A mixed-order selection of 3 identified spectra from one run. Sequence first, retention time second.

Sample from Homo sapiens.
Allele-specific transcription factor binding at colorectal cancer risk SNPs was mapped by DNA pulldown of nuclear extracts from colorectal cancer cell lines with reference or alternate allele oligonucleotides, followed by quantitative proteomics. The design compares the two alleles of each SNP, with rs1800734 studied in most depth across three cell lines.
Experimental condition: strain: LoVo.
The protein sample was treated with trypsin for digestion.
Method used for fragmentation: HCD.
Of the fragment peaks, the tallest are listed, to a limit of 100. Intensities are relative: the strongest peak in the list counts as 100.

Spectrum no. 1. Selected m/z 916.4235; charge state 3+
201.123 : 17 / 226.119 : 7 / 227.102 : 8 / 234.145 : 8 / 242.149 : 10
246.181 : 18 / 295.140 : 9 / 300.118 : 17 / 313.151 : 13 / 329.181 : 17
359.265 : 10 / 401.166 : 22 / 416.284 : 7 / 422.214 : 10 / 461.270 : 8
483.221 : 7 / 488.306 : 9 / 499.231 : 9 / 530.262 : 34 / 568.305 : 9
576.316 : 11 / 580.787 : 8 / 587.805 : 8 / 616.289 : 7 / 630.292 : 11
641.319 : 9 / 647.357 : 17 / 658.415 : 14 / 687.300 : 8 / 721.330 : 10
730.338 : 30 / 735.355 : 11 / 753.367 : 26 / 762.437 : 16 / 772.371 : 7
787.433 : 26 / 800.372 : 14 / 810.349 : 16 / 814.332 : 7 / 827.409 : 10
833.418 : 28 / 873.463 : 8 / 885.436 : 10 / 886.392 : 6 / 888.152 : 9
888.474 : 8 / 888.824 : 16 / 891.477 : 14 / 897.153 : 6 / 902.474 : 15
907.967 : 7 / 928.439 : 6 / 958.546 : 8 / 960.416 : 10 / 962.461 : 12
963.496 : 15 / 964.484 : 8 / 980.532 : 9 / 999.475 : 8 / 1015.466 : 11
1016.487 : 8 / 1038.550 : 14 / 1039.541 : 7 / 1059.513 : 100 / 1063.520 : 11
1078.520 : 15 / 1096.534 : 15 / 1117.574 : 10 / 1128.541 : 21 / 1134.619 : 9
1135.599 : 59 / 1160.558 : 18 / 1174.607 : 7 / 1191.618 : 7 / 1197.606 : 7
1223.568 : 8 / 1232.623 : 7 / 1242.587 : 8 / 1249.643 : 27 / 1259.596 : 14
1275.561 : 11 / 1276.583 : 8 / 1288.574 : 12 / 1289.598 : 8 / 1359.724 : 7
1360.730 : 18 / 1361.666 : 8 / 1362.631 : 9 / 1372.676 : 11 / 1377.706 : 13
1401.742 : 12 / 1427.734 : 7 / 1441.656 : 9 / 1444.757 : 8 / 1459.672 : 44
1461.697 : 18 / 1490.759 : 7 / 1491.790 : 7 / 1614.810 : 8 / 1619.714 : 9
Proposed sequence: SLQPSQWGMLC(cam)PSDTPEGEAC(cam)GLVK
Estimated confidence: firm
Other contenders: n/a
Peaks accounted for: b(2) = 201.123, y(2) = 246.181, int QPS-18 = 295.140, int PSD = 300.118, int QPS = 313.151, b(3) = 329.181, y(3) = 359.265, int PSDT = 401.166, y(4) = 416.284, int PSQW = 499.231, y(10)^2 = 530.262, y(5) = 576.316, y(11)^2 = 580.787, b(6) = 641.319, y(6) = 647.357, y(14)-18^2 = 721.330, y(14)^2 = 730.338, y(15)^2 = 810.349, b(7) = 827.409, y(8) = 833.418, y(9) = 962.461, b(9) = 1015.466, y(10) = 1059.513, b(10) = 1128.541, y(11) = 1160.558, b(11) = 1288.574, y(13) = 1362.631, y(14)-18 = 1441.656, y(14) = 1459.672, y(15) = 1619.714
RT: 221.8 min

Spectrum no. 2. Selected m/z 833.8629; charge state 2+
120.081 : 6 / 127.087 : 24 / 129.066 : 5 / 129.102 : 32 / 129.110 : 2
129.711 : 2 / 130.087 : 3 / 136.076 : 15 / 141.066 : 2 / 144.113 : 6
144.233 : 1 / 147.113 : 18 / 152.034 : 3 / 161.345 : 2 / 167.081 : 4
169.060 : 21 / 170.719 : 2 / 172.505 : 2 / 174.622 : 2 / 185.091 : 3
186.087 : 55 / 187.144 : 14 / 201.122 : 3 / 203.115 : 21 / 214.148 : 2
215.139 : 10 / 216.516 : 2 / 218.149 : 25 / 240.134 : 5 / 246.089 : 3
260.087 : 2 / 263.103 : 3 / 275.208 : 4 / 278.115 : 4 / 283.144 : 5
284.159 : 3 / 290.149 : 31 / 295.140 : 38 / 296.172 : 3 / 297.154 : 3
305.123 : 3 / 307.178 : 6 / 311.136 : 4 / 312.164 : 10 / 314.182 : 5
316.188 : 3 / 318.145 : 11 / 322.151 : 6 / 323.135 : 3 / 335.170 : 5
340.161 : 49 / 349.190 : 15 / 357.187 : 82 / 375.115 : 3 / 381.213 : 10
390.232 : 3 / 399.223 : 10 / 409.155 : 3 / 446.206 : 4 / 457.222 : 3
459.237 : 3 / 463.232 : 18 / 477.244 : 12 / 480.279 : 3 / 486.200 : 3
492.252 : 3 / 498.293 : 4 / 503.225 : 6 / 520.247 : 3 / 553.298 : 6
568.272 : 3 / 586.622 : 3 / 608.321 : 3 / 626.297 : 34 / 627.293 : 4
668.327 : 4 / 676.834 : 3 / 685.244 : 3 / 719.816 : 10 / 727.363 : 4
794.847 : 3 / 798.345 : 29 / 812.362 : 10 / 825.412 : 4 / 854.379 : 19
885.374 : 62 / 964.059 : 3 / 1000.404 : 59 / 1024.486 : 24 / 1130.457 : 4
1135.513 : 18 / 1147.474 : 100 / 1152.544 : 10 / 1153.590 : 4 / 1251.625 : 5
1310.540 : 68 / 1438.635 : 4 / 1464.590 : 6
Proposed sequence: (carb)-GQKYFDSGDYNMAK
Estimated confidence: good
Other contenders: GQK(carb)YFDSGDYNMAK [speculative]
Too few site-determining ions to place the modification firmly.
Peaks accounted for, taking the likeliest candidate: immonium F = 120.081, y(1)-18 = 129.102, y(1)-17 = 130.087, immonium Y = 136.076, y(1) = 147.113, y(2)-17 = 201.122, y(2) = 218.149, int NM = 246.089, int DSG = 260.087, int FD = 263.103, int YN = 278.115, b(3)-17 = 340.161, y(3) = 349.190, b(3) = 357.187, int DSGD = 375.115, int YNM = 409.155, y(4)-17 = 446.206, y(4) = 463.232, a(4) = 492.252, b(4)-17 = 503.225, b(4) = 520.247, y(5) = 626.297, y(12)^2 = 719.816, y(7) = 798.345, y(8) = 885.374, y(9) = 1000.404, y(10) = 1147.474, y(11) = 1310.540, y(12) = 1438.635
RT: 102.0 min

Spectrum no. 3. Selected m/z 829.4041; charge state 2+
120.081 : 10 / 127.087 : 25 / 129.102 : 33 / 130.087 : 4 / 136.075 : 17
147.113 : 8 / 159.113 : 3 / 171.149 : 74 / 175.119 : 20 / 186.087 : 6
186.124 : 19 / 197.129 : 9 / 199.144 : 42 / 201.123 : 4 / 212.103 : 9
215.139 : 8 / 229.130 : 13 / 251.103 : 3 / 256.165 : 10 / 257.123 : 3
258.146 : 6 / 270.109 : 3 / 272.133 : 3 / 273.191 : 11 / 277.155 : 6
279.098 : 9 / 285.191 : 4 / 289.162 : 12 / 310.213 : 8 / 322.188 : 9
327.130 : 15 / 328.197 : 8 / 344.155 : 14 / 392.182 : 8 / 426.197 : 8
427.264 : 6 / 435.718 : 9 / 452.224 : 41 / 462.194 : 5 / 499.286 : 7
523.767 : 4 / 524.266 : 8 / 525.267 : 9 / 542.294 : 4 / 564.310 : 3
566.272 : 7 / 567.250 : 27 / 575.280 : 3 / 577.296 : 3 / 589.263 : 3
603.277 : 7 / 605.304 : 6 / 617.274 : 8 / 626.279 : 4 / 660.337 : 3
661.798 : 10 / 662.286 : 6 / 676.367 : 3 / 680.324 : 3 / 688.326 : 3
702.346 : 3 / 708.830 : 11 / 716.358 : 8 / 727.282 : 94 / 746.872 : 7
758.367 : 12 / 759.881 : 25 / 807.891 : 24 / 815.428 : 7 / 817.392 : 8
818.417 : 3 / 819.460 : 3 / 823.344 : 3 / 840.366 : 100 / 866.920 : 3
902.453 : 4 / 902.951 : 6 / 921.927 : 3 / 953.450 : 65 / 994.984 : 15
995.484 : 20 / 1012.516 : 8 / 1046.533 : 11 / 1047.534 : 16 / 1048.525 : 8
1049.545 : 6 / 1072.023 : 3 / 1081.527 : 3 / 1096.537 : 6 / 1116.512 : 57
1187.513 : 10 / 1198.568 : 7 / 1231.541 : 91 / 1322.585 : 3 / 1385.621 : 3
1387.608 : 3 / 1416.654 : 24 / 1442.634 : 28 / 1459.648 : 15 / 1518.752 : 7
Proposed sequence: (carb)-VVGKDYLLC(cam)DYNR
Estimated confidence: firm
Other contenders: n/a
Peaks accounted for: immonium Y = 136.075, y(1) = 175.119, int GK = 186.124, int DY-28 = 251.103, y(2)-17 = 272.133, int YL = 277.155, int DY = 279.098, int VGK = 285.191, y(2) = 289.162, int DYL = 392.182, b(4) = 427.264, y(3) = 452.224, b(5)-17 = 525.267, b(5) = 542.294, y(4) = 567.250, y(10)^2 = 680.324, b(6)-17 = 688.326, y(11)^2 = 708.830, y(5) = 727.282, y(12)^2 = 758.367, y(6)-17 = 823.344, y(6) = 840.366, y(7) = 953.450, y(8) = 1116.512, y(9) = 1231.541, y(11) = 1416.654
RT: 148.5 min